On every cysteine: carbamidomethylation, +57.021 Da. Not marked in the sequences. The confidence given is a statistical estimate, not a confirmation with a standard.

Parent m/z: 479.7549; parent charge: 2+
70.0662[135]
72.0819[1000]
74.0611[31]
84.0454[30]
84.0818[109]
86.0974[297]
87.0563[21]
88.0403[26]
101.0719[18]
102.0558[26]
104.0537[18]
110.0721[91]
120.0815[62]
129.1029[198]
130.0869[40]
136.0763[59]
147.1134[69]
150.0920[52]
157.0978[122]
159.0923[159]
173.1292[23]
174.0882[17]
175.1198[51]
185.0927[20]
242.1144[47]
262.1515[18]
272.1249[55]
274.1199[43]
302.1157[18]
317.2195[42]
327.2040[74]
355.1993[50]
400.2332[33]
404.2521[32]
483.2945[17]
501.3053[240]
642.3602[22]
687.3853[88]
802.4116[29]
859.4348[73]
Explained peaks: 147.1134 = y1, 317.2195 = y3, 404.2521 = y4, 501.3053 = y5, 687.3853 = y6, 802.4116 = y7, 859.4348 = y8, 157.0978 = b2, 272.1249 = b3, 130.0869 = y1-NH3, 483.2945 = y5-H2O, 129.1029 = a2, 185.0927 = int. PS, 242.1144 = int. PSG, 274.1199 = int. DW-CO, 302.1157 = int. DW, 355.1993 = int. PSGI, 70.0662 = immonium P, 72.0819 = immonium V, 84.0818 = immonium K-NH3, 86.0974 = immonium L/I, 88.0403 = immonium D, 159.0923 = immonium W
Best match: VGDWPSGIK (prob. 0.99)
Explained intensity: 82%

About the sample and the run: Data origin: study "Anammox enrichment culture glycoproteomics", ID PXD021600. The study's record names Candidatus Kuenenia stuttgartensis and Candidatus Brocadia sapporoensis. The digestion used trypsin. The peptide ions were fragmented by HCD; the mass spectrometer was Q Exactive.